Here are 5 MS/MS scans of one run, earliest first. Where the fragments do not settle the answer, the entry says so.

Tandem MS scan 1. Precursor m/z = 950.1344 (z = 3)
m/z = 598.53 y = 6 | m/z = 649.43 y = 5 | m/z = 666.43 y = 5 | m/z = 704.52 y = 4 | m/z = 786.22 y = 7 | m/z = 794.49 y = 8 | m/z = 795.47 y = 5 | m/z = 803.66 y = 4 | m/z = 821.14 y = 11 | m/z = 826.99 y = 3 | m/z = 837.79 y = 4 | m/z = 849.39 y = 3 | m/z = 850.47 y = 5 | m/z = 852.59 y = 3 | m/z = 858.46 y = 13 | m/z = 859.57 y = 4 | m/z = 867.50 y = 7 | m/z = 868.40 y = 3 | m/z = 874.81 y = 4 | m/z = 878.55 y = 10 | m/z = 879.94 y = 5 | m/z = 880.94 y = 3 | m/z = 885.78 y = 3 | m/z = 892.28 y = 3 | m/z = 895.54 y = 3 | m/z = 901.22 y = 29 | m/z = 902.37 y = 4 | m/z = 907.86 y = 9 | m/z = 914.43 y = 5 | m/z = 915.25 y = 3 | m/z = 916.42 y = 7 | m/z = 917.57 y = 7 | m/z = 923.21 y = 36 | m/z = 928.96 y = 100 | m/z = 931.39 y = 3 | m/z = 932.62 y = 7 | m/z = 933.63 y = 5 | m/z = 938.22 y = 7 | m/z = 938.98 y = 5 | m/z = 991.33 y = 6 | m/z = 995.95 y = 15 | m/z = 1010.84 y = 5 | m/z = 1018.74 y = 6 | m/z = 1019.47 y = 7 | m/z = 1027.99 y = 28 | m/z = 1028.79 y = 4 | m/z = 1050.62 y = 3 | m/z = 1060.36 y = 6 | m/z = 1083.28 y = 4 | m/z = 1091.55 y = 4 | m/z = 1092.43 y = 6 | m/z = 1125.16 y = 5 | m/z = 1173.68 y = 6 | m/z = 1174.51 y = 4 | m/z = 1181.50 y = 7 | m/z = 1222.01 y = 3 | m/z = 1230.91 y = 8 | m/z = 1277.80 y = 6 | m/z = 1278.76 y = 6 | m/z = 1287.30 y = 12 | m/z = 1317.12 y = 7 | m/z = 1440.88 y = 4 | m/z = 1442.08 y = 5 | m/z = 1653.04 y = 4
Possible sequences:
- FKLNYKPQEEYPDLSKHN(+0.98)NHM(+15.99)AK (confidence 30%)
- FKLNYKPQEEYPDLSKHNN(+0.98)HM(+15.99)AK (confidence 30%)
- FKLNYKPQEEYPDLSKHNNHM(+15.99)AK selected as M+1 (confidence 10%)
- FKLNYKPQ(+0.98)EEYPDLSKHNNHM(+15.99)AK (confidence 5%)
Marked peaks (first sequence):
m/z = 598.53 y = 6 label = ? | m/z = 649.43 y = 5 label = b5-NH3 | m/z = 666.43 y = 5 label = b5 | m/z = 704.52 y = 4 label = ? | m/z = 786.22 y = 7 label = ? | m/z = 794.49 y = 8 label = b6 | m/z = 795.47 y = 5 label = b6 iso1 | m/z = 803.66 y = 4 label = ? | m/z = 821.14 y = 11 label = y20+++ | m/z = 826.99 y = 3 label = b13++ | m/z = 837.79 y = 4 label = ? | m/z = 849.39 y = 3 label = ? | m/z = 850.47 y = 5 label = ? | m/z = 852.59 y = 3 label = ? | m/z = 858.46 y = 13 label = y21+++ | m/z = 859.57 y = 4 label = ? | m/z = 867.50 y = 7 label = ? | m/z = 868.40 y = 3 label = ? | m/z = 874.81 y = 4 label = ? | m/z = 878.55 y = 10 label = ? | m/z = 879.94 y = 5 label = ? | m/z = 880.94 y = 3 label = ? | m/z = 885.78 y = 3 label = ? | m/z = 892.28 y = 3 label = ? | m/z = 895.54 y = 3 label = ? | m/z = 901.22 y = 29 label = y22+++ | m/z = 902.37 y = 4 label = ? | m/z = 907.86 y = 9 label = ? | m/z = 914.43 y = 5 label = ? | m/z = 915.25 y = 3 label = ? | m/z = 916.42 y = 7 label = ? | m/z = 917.57 y = 7 label = ? | m/z = 923.21 y = 36 label = ? | m/z = 928.96 y = 100 label = ? | m/z = 931.39 y = 3 label = ? | m/z = 932.62 y = 7 label = ? | m/z = 933.63 y = 5 label = ? | m/z = 938.22 y = 7 label = ? | m/z = 938.98 y = 5 label = ? | m/z = 991.33 y = 6 label = ? | m/z = 995.95 y = 15 label = ? | m/z = 1010.84 y = 5 label = ? | m/z = 1018.74 y = 6 label = ? | m/z = 1019.47 y = 7 label = ? | m/z = 1027.99 y = 28 label = y17++ | m/z = 1028.79 y = 4 label = ? | m/z = 1050.62 y = 3 label = ? | m/z = 1060.36 y = 6 label = ? | m/z = 1083.28 y = 4 label = ? | m/z = 1091.55 y = 4 label = ? | m/z = 1092.43 y = 6 label = ? | m/z = 1125.16 y = 5 label = ? | m/z = 1173.68 y = 6 label = y19++ | m/z = 1174.51 y = 4 label = ? | m/z = 1181.50 y = 7 label = ? | m/z = 1222.01 y = 3 label = ? | m/z = 1230.91 y = 8 label = y20++ | m/z = 1277.80 y = 6 label = ? | m/z = 1278.76 y = 6 label = ? | m/z = 1287.30 y = 12 label = y21++ | m/z = 1317.12 y = 7 label = ? | m/z = 1440.88 y = 4 label = b11 | m/z = 1442.08 y = 5 label = ? | m/z = 1653.04 y = 4 label = ?

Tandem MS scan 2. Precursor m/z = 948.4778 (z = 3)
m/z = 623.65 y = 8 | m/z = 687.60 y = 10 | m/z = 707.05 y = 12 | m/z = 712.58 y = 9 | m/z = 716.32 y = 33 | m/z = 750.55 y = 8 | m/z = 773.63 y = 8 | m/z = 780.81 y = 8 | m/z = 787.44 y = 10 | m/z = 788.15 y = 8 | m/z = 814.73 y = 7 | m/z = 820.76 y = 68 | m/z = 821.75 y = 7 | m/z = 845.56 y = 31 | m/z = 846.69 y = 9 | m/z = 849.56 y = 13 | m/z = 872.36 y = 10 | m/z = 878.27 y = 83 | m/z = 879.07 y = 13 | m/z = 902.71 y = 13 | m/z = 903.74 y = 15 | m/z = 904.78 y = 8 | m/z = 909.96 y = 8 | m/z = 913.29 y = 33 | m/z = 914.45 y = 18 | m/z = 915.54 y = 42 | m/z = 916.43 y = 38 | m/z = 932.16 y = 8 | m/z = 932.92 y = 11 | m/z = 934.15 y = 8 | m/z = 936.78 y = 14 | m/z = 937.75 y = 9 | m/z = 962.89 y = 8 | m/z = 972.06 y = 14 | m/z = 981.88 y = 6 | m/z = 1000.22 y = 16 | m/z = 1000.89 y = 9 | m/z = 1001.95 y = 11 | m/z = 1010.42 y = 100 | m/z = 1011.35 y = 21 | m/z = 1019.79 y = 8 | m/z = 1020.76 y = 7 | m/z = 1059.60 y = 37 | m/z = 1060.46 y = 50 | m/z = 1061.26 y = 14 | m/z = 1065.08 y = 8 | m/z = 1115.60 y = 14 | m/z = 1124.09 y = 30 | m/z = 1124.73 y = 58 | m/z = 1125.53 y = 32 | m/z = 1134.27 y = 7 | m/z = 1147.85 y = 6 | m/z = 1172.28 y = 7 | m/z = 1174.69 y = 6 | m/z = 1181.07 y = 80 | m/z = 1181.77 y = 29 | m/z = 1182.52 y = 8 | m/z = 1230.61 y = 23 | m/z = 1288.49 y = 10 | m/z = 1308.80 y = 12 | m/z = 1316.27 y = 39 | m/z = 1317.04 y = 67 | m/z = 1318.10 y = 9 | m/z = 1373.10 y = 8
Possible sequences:
- VLGDVIEVH(+57.02)GKHEERQDEHGFISR (confidence 45%)
- VLGDVIEVHGK(+57.02)HEERQDEHGFISR (confidence 20%)
The site of the modification is ambiguous.
Marked peaks (first sequence):
m/z = 623.65 y = 8 label = ? | m/z = 687.60 y = 10 label = y11++ | m/z = 707.05 y = 12 label = y17+++ | m/z = 712.58 y = 9 label = ? | m/z = 716.32 y = 33 label = y6 | m/z = 750.55 y = 8 label = ? | m/z = 773.63 y = 8 label = ? | m/z = 780.81 y = 8 label = ? | m/z = 787.44 y = 10 label = ? | m/z = 788.15 y = 8 label = ? | m/z = 814.73 y = 7 label = ? | m/z = 820.76 y = 68 label = y13++ or y20+++ | m/z = 821.75 y = 7 label = ? | m/z = 845.56 y = 31 label = y7 | m/z = 846.69 y = 9 label = y7 iso1 | m/z = 849.56 y = 13 label = ? | m/z = 872.36 y = 10 label = ? | m/z = 878.27 y = 83 label = ? | m/z = 879.07 y = 13 label = ? | m/z = 902.71 y = 13 label = ? | m/z = 903.74 y = 15 label = ? | m/z = 904.78 y = 8 label = ? | m/z = 909.96 y = 8 label = ? | m/z = 913.29 y = 33 label = y15++ | m/z = 914.45 y = 18 label = ? | m/z = 915.54 y = 42 label = y23+++ | m/z = 916.43 y = 38 label = ? | m/z = 932.16 y = 8 label = ? | m/z = 932.92 y = 11 label = ? | m/z = 934.15 y = 8 label = ? | m/z = 936.78 y = 14 label = ? | m/z = 937.75 y = 9 label = ? | m/z = 962.89 y = 8 label = ? | m/z = 972.06 y = 14 label = ? | m/z = 981.88 y = 6 label = ? | m/z = 1000.22 y = 16 label = b17++ | m/z = 1000.89 y = 9 label = ? | m/z = 1001.95 y = 11 label = ? | m/z = 1010.42 y = 100 label = y16++ | m/z = 1011.35 y = 21 label = ? | m/z = 1019.79 y = 8 label = ? | m/z = 1020.76 y = 7 label = ? | m/z = 1059.60 y = 37 label = y17++ | m/z = 1060.46 y = 50 label = ? | m/z = 1061.26 y = 14 label = ? | m/z = 1065.08 y = 8 label = ? | m/z = 1115.60 y = 14 label = ? | m/z = 1124.09 y = 30 label = y18++ | m/z = 1124.73 y = 58 label = ? | m/z = 1125.53 y = 32 label = ? | m/z = 1134.27 y = 7 label = ? | m/z = 1147.85 y = 6 label = ? | m/z = 1172.28 y = 7 label = ? | m/z = 1174.69 y = 6 label = ? | m/z = 1181.07 y = 80 label = y19++ | m/z = 1181.77 y = 29 label = ? | m/z = 1182.52 y = 8 label = ? | m/z = 1230.61 y = 23 label = y20++ | m/z = 1288.49 y = 10 label = ? | m/z = 1308.80 y = 12 label = ? | m/z = 1316.27 y = 39 label = y22++ | m/z = 1317.04 y = 67 label = ? | m/z = 1318.10 y = 9 label = ? | m/z = 1373.10 y = 8 label = y23++

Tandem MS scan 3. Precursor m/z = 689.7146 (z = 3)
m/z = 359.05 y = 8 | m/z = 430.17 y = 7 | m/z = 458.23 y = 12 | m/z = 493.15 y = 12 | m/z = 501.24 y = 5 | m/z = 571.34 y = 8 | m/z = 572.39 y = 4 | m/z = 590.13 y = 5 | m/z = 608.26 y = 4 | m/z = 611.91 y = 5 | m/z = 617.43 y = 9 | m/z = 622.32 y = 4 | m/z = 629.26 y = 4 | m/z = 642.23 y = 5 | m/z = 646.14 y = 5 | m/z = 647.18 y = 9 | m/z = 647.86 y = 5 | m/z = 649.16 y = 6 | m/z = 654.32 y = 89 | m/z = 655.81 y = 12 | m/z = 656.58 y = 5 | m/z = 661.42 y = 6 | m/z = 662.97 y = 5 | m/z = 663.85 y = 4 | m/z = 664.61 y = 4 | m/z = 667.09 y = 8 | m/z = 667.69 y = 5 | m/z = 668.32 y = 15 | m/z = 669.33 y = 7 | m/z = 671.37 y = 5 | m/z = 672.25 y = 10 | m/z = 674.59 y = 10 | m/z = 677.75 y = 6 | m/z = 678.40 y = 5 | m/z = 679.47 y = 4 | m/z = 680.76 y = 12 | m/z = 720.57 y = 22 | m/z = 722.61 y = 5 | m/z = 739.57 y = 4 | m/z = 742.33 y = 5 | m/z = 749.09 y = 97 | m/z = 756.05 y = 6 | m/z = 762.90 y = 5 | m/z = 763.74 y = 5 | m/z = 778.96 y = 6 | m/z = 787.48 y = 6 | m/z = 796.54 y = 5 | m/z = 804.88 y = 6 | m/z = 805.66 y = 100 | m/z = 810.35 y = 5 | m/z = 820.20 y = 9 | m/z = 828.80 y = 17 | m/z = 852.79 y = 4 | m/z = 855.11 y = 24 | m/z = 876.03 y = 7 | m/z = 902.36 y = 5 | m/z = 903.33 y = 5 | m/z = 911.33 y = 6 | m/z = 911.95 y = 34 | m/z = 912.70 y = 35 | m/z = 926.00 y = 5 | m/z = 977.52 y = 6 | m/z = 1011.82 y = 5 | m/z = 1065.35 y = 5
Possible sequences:
- IMNVIGEPIDERGPIK(+57.02)TK (confidence 25%)
- IMNVIGEPIDE(+57.02)RGPIKTK (confidence 10%)
The site of the modification is ambiguous.
Marked peaks (first sequence):
m/z = 359.05 y = 8 label = b3 | m/z = 430.17 y = 7 label = ? | m/z = 458.23 y = 12 label = b4 | m/z = 493.15 y = 12 label = y8++ | m/z = 501.24 y = 5 label = ? | m/z = 571.34 y = 8 label = b5 | m/z = 572.39 y = 4 label = ? | m/z = 590.13 y = 5 label = ? | m/z = 608.26 y = 4 label = ? | m/z = 611.91 y = 5 label = ? | m/z = 617.43 y = 9 label = ? | m/z = 622.32 y = 4 label = ? | m/z = 629.26 y = 4 label = ? | m/z = 642.23 y = 5 label = ? | m/z = 646.14 y = 5 label = ? | m/z = 647.18 y = 9 label = y11-H2O++ or y11-NH3++ | m/z = 647.86 y = 5 label = ? | m/z = 649.16 y = 6 label = ? | m/z = 654.32 y = 89 label = ? | m/z = 655.81 y = 12 label = y11++ | m/z = 656.58 y = 5 label = ? | m/z = 661.42 y = 6 label = ? | m/z = 662.97 y = 5 label = ? | m/z = 663.85 y = 4 label = ? | m/z = 664.61 y = 4 label = ? | m/z = 667.09 y = 8 label = ? | m/z = 667.69 y = 5 label = ? | m/z = 668.32 y = 15 label = ? | m/z = 669.33 y = 7 label = ? | m/z = 671.37 y = 5 label = ? | m/z = 672.25 y = 10 label = ? | m/z = 674.59 y = 10 label = ? | m/z = 677.75 y = 6 label = ? | m/z = 678.40 y = 5 label = ? | m/z = 679.47 y = 4 label = ? | m/z = 680.76 y = 12 label = ? | m/z = 720.57 y = 22 label = y12++ | m/z = 722.61 y = 5 label = ? | m/z = 739.57 y = 4 label = ? | m/z = 742.33 y = 5 label = ? | m/z = 749.09 y = 97 label = y13++ | m/z = 756.05 y = 6 label = ? | m/z = 762.90 y = 5 label = ? | m/z = 763.74 y = 5 label = ? | m/z = 778.96 y = 6 label = ? | m/z = 787.48 y = 6 label = ? | m/z = 796.54 y = 5 label = ? | m/z = 804.88 y = 6 label = ? | m/z = 805.66 y = 100 label = y14++ | m/z = 810.35 y = 5 label = ? | m/z = 820.20 y = 9 label = ? | m/z = 828.80 y = 17 label = ? | m/z = 852.79 y = 4 label = ? | m/z = 855.11 y = 24 label = y15++ | m/z = 876.03 y = 7 label = ? | m/z = 902.36 y = 5 label = ? | m/z = 903.33 y = 5 label = ? | m/z = 911.33 y = 6 label = ? | m/z = 911.95 y = 34 label = y16++ | m/z = 912.70 y = 35 label = ? | m/z = 926.00 y = 5 label = ? | m/z = 977.52 y = 6 label = y17++ | m/z = 1011.82 y = 5 label = ? | m/z = 1065.35 y = 5 label = ?

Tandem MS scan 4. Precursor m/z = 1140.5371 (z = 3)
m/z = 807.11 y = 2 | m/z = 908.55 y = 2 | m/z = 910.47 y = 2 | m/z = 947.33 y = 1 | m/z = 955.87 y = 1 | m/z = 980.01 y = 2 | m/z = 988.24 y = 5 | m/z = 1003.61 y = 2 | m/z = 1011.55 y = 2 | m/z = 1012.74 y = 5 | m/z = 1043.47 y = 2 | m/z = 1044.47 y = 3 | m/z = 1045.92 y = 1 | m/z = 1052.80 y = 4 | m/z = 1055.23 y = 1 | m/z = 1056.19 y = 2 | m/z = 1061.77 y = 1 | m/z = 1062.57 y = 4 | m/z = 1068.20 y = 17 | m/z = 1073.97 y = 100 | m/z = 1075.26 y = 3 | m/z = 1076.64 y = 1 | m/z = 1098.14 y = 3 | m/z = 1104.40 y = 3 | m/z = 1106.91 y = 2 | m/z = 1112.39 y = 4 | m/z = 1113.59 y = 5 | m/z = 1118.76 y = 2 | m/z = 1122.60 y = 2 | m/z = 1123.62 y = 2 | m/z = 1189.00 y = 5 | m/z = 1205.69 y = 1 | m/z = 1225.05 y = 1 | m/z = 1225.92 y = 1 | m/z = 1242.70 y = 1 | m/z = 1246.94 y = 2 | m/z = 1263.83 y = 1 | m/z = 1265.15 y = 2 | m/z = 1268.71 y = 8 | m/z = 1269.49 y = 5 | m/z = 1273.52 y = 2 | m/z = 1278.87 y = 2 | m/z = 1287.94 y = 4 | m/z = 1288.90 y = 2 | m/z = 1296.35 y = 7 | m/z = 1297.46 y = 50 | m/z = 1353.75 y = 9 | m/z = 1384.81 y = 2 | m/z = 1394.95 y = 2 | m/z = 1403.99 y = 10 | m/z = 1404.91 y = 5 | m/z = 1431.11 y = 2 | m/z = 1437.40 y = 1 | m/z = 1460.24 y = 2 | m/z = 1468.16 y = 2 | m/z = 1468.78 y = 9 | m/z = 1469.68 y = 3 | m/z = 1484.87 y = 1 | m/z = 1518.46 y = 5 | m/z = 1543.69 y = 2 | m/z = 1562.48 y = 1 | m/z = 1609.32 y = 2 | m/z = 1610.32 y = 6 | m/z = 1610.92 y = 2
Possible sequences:
- SLPSVETLGC(+57.02)TSVIC(+57.02)SDKTGTLTTN(+0.98)QM(+15.99)SVC(+57.02)R (confidence 15%)
- SLPSVETLGC(+57.02)TSVIC(+57.02)SDKTGTLTTNQM(+15.99)SVC(+57.02)R selected as M+1 (confidence 15%)
- SLPSVETLGC(+57.02)TSVIC(+57.02)SDKTGTLTTNQ(+0.98)M(+15.99)SVC(+57.02)R (confidence 10%)
Marked peaks (first sequence):
m/z = 807.11 y = 2 label = ? | m/z = 908.55 y = 2 label = y16++ | m/z = 910.47 y = 2 label = ? | m/z = 947.33 y = 1 label = ? | m/z = 955.87 y = 1 label = ? | m/z = 980.01 y = 2 label = ? | m/z = 988.24 y = 5 label = ? | m/z = 1003.61 y = 2 label = ? | m/z = 1011.55 y = 2 label = ? | m/z = 1012.74 y = 5 label = ? | m/z = 1043.47 y = 2 label = ? | m/z = 1044.47 y = 3 label = b10 | m/z = 1045.92 y = 1 label = ? | m/z = 1052.80 y = 4 label = ? | m/z = 1055.23 y = 1 label = ? | m/z = 1056.19 y = 2 label = ? | m/z = 1061.77 y = 1 label = ? | m/z = 1062.57 y = 4 label = ? | m/z = 1068.20 y = 17 label = y29-H2O+++ | m/z = 1073.97 y = 100 label = y29+++ | m/z = 1075.26 y = 3 label = ? | m/z = 1076.64 y = 1 label = ? | m/z = 1098.14 y = 3 label = ? | m/z = 1104.40 y = 3 label = ? | m/z = 1106.91 y = 2 label = ? | m/z = 1112.39 y = 4 label = ? | m/z = 1113.59 y = 5 label = y9 | m/z = 1118.76 y = 2 label = ? | m/z = 1122.60 y = 2 label = ? | m/z = 1123.62 y = 2 label = ? | m/z = 1189.00 y = 5 label = ? | m/z = 1205.69 y = 1 label = ? | m/z = 1225.05 y = 1 label = ? | m/z = 1225.92 y = 1 label = ? | m/z = 1242.70 y = 1 label = ? | m/z = 1246.94 y = 2 label = ? | m/z = 1263.83 y = 1 label = ? | m/z = 1265.15 y = 2 label = ? | m/z = 1268.71 y = 8 label = y22++ | m/z = 1269.49 y = 5 label = ? | m/z = 1273.52 y = 2 label = ? | m/z = 1278.87 y = 2 label = ? | m/z = 1287.94 y = 4 label = ? | m/z = 1288.90 y = 2 label = ? | m/z = 1296.35 y = 7 label = ? | m/z = 1297.46 y = 50 label = y23++ | m/z = 1353.75 y = 9 label = y24++ | m/z = 1384.81 y = 2 label = ? | m/z = 1394.95 y = 2 label = ? | m/z = 1403.99 y = 10 label = y25++ | m/z = 1404.91 y = 5 label = ? | m/z = 1431.11 y = 2 label = ? | m/z = 1437.40 y = 1 label = ? | m/z = 1460.24 y = 2 label = ? | m/z = 1468.16 y = 2 label = ? | m/z = 1468.78 y = 9 label = y26++ or y13-NH3 | m/z = 1469.68 y = 3 label = ? | m/z = 1484.87 y = 1 label = ? | m/z = 1518.46 y = 5 label = y27++ | m/z = 1543.69 y = 2 label = ? | m/z = 1562.48 y = 1 label = ? | m/z = 1609.32 y = 2 label = ? | m/z = 1610.32 y = 6 label = y29++ | m/z = 1610.92 y = 2 label = ?

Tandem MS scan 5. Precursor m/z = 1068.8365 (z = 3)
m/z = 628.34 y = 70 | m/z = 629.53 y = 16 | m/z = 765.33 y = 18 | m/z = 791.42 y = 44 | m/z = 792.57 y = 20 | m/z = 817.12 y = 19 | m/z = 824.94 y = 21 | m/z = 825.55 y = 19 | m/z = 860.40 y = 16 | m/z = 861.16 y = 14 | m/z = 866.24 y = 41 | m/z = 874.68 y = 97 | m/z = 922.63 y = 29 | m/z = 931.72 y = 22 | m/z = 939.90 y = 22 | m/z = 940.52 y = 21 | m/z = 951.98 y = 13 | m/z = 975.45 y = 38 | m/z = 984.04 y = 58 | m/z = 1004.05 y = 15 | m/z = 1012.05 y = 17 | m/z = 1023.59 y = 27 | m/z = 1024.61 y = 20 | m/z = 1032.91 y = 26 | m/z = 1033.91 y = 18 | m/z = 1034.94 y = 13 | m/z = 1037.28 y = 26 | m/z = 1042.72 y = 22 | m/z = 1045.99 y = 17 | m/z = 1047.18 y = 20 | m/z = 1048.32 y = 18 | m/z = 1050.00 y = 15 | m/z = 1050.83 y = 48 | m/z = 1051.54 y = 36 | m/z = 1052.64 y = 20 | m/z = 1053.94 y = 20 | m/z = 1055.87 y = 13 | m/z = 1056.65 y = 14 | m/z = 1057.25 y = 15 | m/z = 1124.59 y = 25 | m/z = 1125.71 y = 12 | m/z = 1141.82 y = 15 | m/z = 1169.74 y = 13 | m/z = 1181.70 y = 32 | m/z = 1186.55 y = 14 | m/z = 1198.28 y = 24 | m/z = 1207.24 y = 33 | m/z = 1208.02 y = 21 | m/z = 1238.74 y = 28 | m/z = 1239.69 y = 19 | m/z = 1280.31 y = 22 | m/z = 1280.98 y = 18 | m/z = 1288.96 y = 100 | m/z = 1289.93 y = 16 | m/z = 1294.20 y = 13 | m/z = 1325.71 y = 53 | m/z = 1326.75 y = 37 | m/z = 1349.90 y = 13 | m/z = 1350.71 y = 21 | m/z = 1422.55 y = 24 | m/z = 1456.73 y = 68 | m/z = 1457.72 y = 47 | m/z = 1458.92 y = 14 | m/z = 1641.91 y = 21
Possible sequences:
- C(+57.02)DIDIRK(+58.01)DLYANNVMSGGTTMYPGIADR (confidence 35%)
Marked peaks:
m/z = 628.34 y = 70 label = y6 | m/z = 629.53 y = 16 label = y6 iso1 | m/z = 765.33 y = 18 label = ? | m/z = 791.42 y = 44 label = y7 | m/z = 792.57 y = 20 label = y7 iso1 | m/z = 817.12 y = 19 label = ? | m/z = 824.94 y = 21 label = ? | m/z = 825.55 y = 19 label = b13++ | m/z = 860.40 y = 16 label = ? | m/z = 861.16 y = 14 label = ? | m/z = 866.24 y = 41 label = b14-H2O++ | m/z = 874.68 y = 97 label = ? | m/z = 922.63 y = 29 label = y8 | m/z = 931.72 y = 22 label = ? | m/z = 939.90 y = 22 label = ? | m/z = 940.52 y = 21 label = b15++ | m/z = 951.98 y = 13 label = ? | m/z = 975.45 y = 38 label = ? | m/z = 984.04 y = 58 label = b16++ | m/z = 1004.05 y = 15 label = ? | m/z = 1012.05 y = 17 label = ? | m/z = 1023.59 y = 27 label = y9 | m/z = 1024.61 y = 20 label = y9 iso1 | m/z = 1032.91 y = 26 label = ? | m/z = 1033.91 y = 18 label = ? | m/z = 1034.94 y = 13 label = ? | m/z = 1037.28 y = 26 label = ? | m/z = 1042.72 y = 22 label = ? | m/z = 1045.99 y = 17 label = ? | m/z = 1047.18 y = 20 label = ? | m/z = 1048.32 y = 18 label = ? | m/z = 1050.00 y = 15 label = ? | m/z = 1050.83 y = 48 label = ? | m/z = 1051.54 y = 36 label = ? | m/z = 1052.64 y = 20 label = ? | m/z = 1053.94 y = 20 label = ? | m/z = 1055.87 y = 13 label = ? | m/z = 1056.65 y = 14 label = b8-H2O | m/z = 1057.25 y = 15 label = y20-H2O++ | m/z = 1124.59 y = 25 label = y10 | m/z = 1125.71 y = 12 label = y10 iso1 | m/z = 1141.82 y = 15 label = ? | m/z = 1169.74 y = 13 label = b9-H2O | m/z = 1181.70 y = 32 label = y11 | m/z = 1186.55 y = 14 label = ? | m/z = 1198.28 y = 24 label = ? | m/z = 1207.24 y = 33 label = ? | m/z = 1208.02 y = 21 label = ? | m/z = 1238.74 y = 28 label = y12 | m/z = 1239.69 y = 19 label = y12 iso1 | m/z = 1280.31 y = 22 label = b22-H2O++ | m/z = 1280.98 y = 18 label = ? | m/z = 1288.96 y = 100 label = b22++ | m/z = 1289.93 y = 16 label = ? | m/z = 1294.20 y = 13 label = ? | m/z = 1325.71 y = 53 label = y13 | m/z = 1326.75 y = 37 label = y13 iso1 | m/z = 1349.90 y = 13 label = ? | m/z = 1350.71 y = 21 label = b10 | m/z = 1422.55 y = 24 label = ? | m/z = 1456.73 y = 68 label = y14 | m/z = 1457.72 y = 47 label = y14 iso1 | m/z = 1458.92 y = 14 label = ? | m/z = 1641.91 y = 21 label = ?

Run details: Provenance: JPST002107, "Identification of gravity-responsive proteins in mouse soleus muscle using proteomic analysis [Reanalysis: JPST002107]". The material is from Mus musculus. Proteins were subjected to digestion with trypsin. Acquired on LTQ Orbitrap Elite with CID. MS2 resolution: low (0.5 m/z tolerance).